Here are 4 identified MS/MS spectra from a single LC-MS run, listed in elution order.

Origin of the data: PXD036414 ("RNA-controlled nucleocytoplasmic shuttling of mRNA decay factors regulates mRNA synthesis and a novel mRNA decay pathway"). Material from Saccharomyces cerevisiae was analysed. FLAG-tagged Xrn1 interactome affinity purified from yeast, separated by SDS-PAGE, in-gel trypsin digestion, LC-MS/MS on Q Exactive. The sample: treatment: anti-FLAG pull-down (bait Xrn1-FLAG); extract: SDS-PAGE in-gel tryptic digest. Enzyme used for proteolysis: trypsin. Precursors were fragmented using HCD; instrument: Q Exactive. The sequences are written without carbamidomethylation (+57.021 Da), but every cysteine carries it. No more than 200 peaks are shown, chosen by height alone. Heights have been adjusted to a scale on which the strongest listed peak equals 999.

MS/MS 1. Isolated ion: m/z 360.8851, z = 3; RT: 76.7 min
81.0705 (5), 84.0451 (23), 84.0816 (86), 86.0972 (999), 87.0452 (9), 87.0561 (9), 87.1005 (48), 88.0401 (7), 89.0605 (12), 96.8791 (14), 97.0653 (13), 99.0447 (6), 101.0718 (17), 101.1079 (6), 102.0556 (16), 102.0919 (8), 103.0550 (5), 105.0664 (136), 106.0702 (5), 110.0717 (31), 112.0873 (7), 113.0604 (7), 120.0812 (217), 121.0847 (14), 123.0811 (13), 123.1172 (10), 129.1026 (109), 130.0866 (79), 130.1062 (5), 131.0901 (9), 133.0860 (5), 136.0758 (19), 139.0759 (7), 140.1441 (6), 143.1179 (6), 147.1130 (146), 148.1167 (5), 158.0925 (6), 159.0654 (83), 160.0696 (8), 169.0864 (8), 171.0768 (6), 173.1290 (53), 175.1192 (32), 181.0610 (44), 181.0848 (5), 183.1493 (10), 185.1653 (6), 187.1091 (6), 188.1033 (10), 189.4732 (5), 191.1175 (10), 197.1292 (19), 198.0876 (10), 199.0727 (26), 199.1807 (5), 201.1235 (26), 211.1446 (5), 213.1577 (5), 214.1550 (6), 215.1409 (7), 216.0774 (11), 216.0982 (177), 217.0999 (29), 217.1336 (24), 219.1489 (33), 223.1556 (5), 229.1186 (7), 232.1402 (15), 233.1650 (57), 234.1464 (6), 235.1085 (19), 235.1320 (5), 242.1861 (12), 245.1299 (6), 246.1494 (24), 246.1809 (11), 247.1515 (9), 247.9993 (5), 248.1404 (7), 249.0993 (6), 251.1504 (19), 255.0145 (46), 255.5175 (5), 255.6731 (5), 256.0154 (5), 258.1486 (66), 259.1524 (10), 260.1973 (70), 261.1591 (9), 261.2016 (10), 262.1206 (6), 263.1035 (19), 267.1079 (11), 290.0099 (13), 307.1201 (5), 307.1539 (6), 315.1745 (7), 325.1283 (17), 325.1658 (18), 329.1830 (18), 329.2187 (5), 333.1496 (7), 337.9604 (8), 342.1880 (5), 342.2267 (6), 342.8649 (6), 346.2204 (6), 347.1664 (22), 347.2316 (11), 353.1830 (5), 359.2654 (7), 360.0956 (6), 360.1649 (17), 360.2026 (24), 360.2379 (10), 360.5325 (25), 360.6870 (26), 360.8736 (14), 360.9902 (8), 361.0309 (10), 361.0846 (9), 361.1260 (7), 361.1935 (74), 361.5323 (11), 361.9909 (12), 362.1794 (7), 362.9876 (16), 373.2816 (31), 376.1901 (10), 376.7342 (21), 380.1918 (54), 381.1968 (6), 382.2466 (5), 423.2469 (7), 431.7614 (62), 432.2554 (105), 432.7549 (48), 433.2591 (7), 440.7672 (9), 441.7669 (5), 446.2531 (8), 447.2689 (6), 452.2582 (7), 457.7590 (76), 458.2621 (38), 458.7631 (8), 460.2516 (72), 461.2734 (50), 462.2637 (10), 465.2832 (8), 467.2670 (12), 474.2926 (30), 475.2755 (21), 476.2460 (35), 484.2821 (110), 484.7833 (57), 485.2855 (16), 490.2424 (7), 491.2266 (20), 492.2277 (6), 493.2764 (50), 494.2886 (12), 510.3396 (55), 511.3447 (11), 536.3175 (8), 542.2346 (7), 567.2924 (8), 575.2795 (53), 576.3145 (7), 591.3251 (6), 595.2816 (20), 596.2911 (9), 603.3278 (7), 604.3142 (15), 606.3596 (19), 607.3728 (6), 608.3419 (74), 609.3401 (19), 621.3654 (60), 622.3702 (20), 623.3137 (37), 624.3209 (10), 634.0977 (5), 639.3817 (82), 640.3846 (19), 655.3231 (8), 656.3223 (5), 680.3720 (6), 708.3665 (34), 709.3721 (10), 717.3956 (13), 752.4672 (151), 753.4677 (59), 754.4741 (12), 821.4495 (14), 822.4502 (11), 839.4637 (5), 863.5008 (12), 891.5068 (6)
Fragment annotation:
  147.1130 y1+ +K
  260.1973 y2+ +L
  373.2816 y3+ +I
  510.3396 y4+ +H
  255.6731 y4++
  639.3817 y5+ +E
  752.4672 y6+ +L
  376.7342 y6++
  440.7672 y7++ +Q
  484.2821 y8++ +S
  201.1235 b2+ +IS
  329.1830 b3+ +Q
  708.3665 b6+ +LEH
  821.4495 b7+ +I
  129.1026 y1-H2O+
  130.0866 y1-NH3+
  242.1861 y2-H2O+
  621.3654 y5-H2O+
  863.5008 y7-NH3+
  431.7614 y7-H2O++
  432.2554 y7-NH3++
  475.2755 y8-H2O++
  173.1290 a2+
  680.3720 a6+
  188.1033 internal SQ-CO
  198.0876 internal SQ-H2O
  216.0982 internal SQ
  223.1556 internal HI-CO
  249.0993 internal EH-H2O
  251.1504 internal HI
  267.1079 internal EH
  362.1794 internal LEH-H2O
  380.1918 internal LEH
  493.2764 internal LEHI
  84.0451 imm. E-H2O
  84.0816 imm. K-NH3
  86.0972 imm. L/I
  101.0718 imm. Q
  101.1079 imm. K
  102.0556 imm. E
  110.0717 imm. H
  87.1005 imm. L/I 13C
  130.1062 y1-H2O+ 13C
  131.0901 y1-NH3+ 13C
  148.1167 y1+ 13C
  217.0999 internal SQ 13C
  261.2016 y2+ 13C
  381.1968 internal LEH 13C
  432.7549 y7-NH3++ 13C
  433.2591 y7-NH3++ 13C2
  484.7833 y8++ 13C
  485.2855 y8++ 13C2
  511.3447 y4+ 13C
  622.3702 y5-H2O+ 13C
  640.3846 y5+ 13C
  709.3721 b6+ 13C
  753.4677 y6+ 13C
  754.4741 y6+ 13C2
  822.4502 b7+ 13C
Peptide candidates: {"ISQLEHILK": "confident, 99%"}
Modified residues: none | Calculated monoisotopic mass: 1079.6339 Da | Error: -0.4 ppm | Cleavages seen: 8 of 8 | From protein: DNA topoisomerase 2 (TOP2, P06786) | Taxon: Saccharomyces cerevisiae

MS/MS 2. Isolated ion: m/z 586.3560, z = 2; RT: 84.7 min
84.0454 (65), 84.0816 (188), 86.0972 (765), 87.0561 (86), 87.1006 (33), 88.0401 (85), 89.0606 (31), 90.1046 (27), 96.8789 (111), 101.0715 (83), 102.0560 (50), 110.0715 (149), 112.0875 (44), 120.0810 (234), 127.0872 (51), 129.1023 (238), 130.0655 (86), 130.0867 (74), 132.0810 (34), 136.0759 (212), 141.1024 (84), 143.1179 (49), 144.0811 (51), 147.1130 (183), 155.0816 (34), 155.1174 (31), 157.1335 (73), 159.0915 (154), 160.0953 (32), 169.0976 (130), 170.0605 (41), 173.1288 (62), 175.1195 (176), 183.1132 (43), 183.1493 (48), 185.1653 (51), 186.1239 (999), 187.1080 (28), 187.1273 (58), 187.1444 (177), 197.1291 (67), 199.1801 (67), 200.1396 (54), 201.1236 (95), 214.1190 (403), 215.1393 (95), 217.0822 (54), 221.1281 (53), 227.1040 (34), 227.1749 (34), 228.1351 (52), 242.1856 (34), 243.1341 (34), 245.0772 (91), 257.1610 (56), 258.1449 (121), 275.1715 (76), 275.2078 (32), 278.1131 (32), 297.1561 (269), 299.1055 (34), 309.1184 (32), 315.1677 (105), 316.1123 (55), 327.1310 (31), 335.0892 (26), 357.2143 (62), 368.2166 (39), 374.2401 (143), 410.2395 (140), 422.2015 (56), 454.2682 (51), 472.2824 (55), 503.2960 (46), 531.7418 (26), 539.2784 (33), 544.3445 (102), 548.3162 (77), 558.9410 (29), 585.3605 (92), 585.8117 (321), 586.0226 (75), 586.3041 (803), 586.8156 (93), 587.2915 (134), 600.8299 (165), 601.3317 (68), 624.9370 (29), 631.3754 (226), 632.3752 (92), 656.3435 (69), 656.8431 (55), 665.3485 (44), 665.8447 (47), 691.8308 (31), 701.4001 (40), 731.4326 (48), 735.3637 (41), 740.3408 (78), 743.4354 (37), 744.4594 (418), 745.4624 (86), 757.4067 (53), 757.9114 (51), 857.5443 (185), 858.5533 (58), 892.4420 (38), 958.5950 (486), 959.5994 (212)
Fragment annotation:
  147.1130 y1+ +K
  275.1715 y2+ +Q
  374.2401 y3+ +V
  544.3445 y5+ +GI
  631.3754 y6+ +S
  744.4594 y7+ +I
  857.5443 y8+ +I
  958.5950 y9+ +T
  214.1190 b2+ +NV
  315.1677 b3+ +T
  129.1023 y1-H2O+
  130.0867 y1-NH3+
  257.1610 y2-H2O+
  258.1449 y2-NH3+
  357.2143 y3-NH3+
  297.1561 b3-H2O+
  410.2395 b4-H2O+
  87.0561 a1+
  186.1239 a2+
  173.1288 internal VT-CO
  183.1132 internal VT-H2O
  187.1444 internal TI-CO
  197.1291 internal TI-H2O
  199.1801 internal II-CO
  200.1396 internal VQ-CO
  201.1236 internal VT
  215.1393 internal TI
  227.1749 internal II
  228.1351 internal VQ
  84.0454 imm. Q-NH3
  84.0816 imm. K-NH3
  86.0972 imm. L/I
  101.0715 imm. Q
  87.1006 imm. L/I 13C
  187.1273 a2+ 13C
  632.3752 y6+ 13C
  745.4624 y7+ 13C
  858.5533 y8+ 13C
  959.5994 y9+ 13C
Peptide candidates: {"NVTIISGIVQK": "confident, 99%"}
Modified residues: none | Calculated monoisotopic mass: 1170.6972 Da | Error: +0.2 ppm | Cleavages seen: 8 of 10 | From protein: Pre-mRNA-splicing factor RSE1 (RSE1, Q04693) | Taxon: Saccharomyces cerevisiae

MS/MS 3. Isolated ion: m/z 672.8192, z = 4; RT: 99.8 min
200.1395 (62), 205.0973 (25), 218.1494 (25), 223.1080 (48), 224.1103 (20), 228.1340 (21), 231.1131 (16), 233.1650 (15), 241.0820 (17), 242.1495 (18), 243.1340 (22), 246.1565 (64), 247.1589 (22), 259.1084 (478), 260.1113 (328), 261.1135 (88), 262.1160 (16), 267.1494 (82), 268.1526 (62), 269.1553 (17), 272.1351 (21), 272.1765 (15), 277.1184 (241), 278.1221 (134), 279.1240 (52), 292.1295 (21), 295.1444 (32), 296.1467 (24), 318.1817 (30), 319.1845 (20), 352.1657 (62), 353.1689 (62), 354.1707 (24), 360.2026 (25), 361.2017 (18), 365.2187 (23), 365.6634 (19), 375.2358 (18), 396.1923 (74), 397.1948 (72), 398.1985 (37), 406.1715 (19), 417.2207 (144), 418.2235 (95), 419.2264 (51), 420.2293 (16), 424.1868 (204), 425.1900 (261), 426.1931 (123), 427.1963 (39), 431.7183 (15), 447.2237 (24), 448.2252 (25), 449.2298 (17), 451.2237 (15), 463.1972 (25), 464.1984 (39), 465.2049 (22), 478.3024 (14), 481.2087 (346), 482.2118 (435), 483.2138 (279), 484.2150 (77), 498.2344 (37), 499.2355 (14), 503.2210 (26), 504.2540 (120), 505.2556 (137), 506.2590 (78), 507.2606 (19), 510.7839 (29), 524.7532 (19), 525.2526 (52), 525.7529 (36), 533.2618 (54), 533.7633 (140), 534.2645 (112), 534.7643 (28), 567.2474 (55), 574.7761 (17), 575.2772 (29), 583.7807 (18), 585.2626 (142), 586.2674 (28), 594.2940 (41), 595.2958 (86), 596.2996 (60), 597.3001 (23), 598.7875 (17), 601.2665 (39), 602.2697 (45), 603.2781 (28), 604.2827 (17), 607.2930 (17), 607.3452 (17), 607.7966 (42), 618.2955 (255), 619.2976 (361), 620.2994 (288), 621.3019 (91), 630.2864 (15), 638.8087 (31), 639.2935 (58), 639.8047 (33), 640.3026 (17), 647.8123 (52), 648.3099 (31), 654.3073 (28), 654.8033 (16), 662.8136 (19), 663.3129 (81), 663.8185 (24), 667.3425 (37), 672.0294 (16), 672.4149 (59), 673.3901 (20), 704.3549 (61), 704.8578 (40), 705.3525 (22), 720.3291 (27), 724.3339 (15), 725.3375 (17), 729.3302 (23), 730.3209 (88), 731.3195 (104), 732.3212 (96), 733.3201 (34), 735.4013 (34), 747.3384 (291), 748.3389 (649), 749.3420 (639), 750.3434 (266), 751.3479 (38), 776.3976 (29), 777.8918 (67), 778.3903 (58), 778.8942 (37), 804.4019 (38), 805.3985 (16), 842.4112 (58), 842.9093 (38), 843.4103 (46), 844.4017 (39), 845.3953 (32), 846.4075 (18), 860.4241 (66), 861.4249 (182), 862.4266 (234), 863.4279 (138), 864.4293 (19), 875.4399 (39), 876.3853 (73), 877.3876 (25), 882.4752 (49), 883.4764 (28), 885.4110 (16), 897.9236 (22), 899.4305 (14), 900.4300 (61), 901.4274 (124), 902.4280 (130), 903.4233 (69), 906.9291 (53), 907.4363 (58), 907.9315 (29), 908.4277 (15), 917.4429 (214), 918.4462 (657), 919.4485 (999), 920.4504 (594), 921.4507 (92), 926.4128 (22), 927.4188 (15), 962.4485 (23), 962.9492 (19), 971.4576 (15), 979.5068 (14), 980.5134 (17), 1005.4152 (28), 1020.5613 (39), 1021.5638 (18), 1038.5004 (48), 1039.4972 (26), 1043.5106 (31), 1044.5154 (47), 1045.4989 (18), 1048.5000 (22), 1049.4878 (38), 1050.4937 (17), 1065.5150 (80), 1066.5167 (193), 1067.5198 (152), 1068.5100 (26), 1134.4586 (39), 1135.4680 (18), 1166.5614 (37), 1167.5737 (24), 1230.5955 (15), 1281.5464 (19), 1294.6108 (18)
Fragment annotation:
  375.2358 y3+ +SLR
  667.3425 y5+ +YE
  804.4019 y6+ +H
  875.4399 y7+ +A
  1038.5004 y8+ +Y
  1166.5614 y9+ +Q
  583.7807 y9++
  1294.6108 y10+ +Q
  647.8123 y10++
  704.3549 y11++ +L
  777.8918 y12++ +F
  842.4112 y13++ +E
  906.9291 y14++ +E
  272.1351 b2+ +RD
  498.2344 b4+ +PE
  585.2626 b5+ +S
  876.3853 b7+ +YQ
  503.2210 b8++ +E
  1134.4586 b9+ +E
  1281.5464 b10+ +F
  574.7761 y9-H2O++
  575.2772 y9-NH3++
  638.8087 y10-H2O++
  639.2935 y10-NH3++
  897.9236 y14-H2O++
  962.4485 y15-NH3++
  352.1657 b3-NH3+
  481.2087 b4-NH3+
  567.2474 b5-H2O+
  730.3209 b6-H2O+
  365.6634 b6-H2O++
  499.2355 b4+ 13C
  586.2674 b5+ 13C
  648.3099 y10++ 13C
  704.8578 y11++ 13C
  778.3903 y12++ 13C
  778.8942 y12++ 13C2
  805.3985 y6+ 13C
  842.9093 y13++ 13C
  843.4103 y13++ 13C2
  877.3876 b7+ 13C
  907.4363 y14++ 13C
  907.9315 y14++ 13C2
  908.4277 y14++ 13C3
  962.9492 y15-NH3++ 13C
  1039.4972 y8+ 13C
  1135.4680 b9+ 13C
  1167.5737 y9+ 13C
Peptide candidates: {"RDPESYQEEFLQQYAHYESLR": "fairly confident, 90%"}
Modified residues: none | Calculated monoisotopic mass: 2687.2252 Da | Error: +8.4 ppm | Cleavages seen: 14 of 20 | From protein: Protein SDA1 (SDA1, P53313) | Taxon: Saccharomyces cerevisiae

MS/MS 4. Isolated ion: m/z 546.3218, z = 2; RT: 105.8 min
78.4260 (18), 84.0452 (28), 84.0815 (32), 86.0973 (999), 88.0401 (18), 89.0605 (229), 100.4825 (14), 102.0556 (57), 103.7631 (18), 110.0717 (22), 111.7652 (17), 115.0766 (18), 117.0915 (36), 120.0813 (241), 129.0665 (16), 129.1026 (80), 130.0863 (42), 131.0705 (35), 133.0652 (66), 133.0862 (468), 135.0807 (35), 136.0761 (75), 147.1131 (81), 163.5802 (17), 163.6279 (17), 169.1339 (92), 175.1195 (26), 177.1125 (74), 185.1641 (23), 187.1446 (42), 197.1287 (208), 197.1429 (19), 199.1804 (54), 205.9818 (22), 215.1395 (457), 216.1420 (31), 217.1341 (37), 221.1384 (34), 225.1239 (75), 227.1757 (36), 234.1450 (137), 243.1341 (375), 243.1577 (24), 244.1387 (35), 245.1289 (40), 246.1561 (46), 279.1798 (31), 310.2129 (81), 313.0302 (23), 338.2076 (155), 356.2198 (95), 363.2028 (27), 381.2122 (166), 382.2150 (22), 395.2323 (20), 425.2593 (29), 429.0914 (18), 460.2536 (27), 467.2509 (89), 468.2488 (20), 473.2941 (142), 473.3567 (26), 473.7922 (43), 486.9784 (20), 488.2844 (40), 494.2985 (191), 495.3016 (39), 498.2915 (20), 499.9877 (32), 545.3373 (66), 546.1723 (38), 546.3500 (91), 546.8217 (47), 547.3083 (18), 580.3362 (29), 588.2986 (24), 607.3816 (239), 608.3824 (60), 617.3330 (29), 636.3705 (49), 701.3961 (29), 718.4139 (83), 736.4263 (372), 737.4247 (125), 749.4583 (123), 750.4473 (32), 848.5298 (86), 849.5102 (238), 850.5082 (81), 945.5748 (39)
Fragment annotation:
  147.1131 y1+ +K
  234.1450 y2+ +S
  381.2122 y3+ +F
  494.2985 y4+ +L
  607.3816 y5+ +I
  736.4263 y6+ +E
  849.5102 y7+ +I
  425.2593 y7++
  243.1341 b2+ +EL
  356.2198 b3+ +I
  129.1026 y1-H2O+
  130.0863 y1-NH3+
  363.2028 y3-H2O+
  718.4139 y6-H2O+
  945.5748 y8-NH3+
  225.1239 b2-H2O+
  338.2076 b3-H2O+
  467.2509 b4-H2O+
  580.3362 b5-H2O+
  102.0556 a1+
  215.1395 a2+
  199.1804 internal LI-CO
  227.1757 internal LI
  84.0452 imm. E-H2O
  84.0815 imm. K-NH3
  86.0973 imm. L/I
  120.0813 imm. F
  216.1420 a2+ 13C
  244.1387 b2+ 13C
  382.2150 y3+ 13C
  495.3016 y4+ 13C
  608.3824 y5+ 13C
  737.4247 y6+ 13C
  850.5082 y7+ 13C
Peptide candidates: {"ELIEILFSK": "confident, 99%"}
Modified residues: none | Calculated monoisotopic mass: 1090.6274 Da | Error: +1.5 ppm | Cleavages seen: 7 of 8 | From protein: Antiviral helicase SKI2 (SKI2, P35207) | Taxon: Saccharomyces cerevisiae